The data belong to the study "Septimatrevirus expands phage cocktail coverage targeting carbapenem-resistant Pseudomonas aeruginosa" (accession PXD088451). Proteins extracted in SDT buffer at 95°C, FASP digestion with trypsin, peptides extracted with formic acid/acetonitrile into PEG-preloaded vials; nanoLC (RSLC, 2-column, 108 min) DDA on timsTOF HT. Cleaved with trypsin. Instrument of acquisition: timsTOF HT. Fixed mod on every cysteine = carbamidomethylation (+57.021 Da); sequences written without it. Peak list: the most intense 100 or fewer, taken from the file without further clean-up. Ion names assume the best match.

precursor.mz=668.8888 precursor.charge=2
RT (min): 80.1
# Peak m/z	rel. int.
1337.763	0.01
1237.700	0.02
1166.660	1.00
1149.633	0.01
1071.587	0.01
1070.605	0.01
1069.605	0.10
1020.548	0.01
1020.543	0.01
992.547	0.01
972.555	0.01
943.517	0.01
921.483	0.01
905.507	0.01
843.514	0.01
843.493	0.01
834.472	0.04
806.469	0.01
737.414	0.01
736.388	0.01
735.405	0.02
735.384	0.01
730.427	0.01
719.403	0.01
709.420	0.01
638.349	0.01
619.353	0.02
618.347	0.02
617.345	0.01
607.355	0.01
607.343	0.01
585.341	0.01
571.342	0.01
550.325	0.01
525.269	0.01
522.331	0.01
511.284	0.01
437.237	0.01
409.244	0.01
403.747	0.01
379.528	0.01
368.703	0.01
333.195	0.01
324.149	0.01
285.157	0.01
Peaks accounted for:
ion	m/z
y2 +WK	333.195
y5 +GQV	617.345
y6 +L	730.427
y7 +L	843.514
y8 +E	972.555
y9 +P	1069.605
y10 +P	1166.660
y11 +A	1237.700
b6	607.343
b9 +LGQ	905.507
y10-NH3	1149.633
GQV internal	285.157
PPELL internal	550.325
y9 M+1	1070.605
Peptide call: VAPPELLGQVWK 0.99
Chemical formula: C64H101N15O16
Mass error: +6.0 ppm
Cleavages seen: 9 of 11
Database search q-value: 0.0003
Neutral mass: 1335.763 Da
Stretches of unproven order: G8-Q9, W11-K12